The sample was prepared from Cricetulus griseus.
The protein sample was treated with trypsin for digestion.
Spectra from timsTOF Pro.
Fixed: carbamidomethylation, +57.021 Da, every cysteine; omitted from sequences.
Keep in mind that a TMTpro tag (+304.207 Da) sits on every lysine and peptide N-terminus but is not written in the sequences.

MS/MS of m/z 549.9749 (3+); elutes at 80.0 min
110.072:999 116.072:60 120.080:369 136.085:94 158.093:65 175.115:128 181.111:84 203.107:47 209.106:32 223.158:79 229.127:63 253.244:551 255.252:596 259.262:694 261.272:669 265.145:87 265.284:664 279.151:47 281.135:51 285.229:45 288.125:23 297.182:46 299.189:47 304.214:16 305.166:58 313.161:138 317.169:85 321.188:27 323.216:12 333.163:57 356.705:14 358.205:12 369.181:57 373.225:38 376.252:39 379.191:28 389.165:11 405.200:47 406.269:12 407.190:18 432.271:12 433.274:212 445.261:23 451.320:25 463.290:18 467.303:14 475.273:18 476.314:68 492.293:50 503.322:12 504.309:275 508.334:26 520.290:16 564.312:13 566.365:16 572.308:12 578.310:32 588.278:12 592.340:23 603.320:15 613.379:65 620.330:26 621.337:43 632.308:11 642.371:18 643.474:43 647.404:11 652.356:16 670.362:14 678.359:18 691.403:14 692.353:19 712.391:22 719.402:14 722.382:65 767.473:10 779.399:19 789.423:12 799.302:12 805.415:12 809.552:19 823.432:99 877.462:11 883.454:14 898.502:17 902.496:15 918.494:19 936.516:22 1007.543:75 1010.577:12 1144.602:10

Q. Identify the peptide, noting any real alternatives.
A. QAHALTTEGIFR (0.99)

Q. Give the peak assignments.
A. 492.293 is y4+, 621.337 is y5+, 722.382 is y6+, 823.432 is y7+, 936.516 is y8+, 1007.543 is y9+, 1144.602 is y10+, 433.274 is b1+, 504.309 is b2+, 321.188 is b3++, 356.705 is b4++, 158.093 is y1-NH3+, 475.273 is y4-NH3+, 603.320 is y5-H2O+, 805.415 is y7-H2O+, 918.494 is y8-H2O+, 476.314 is a2+, 613.379 is a3+, 389.165 is int(TTEG), 110.072 is H immonium, 120.080 is F immonium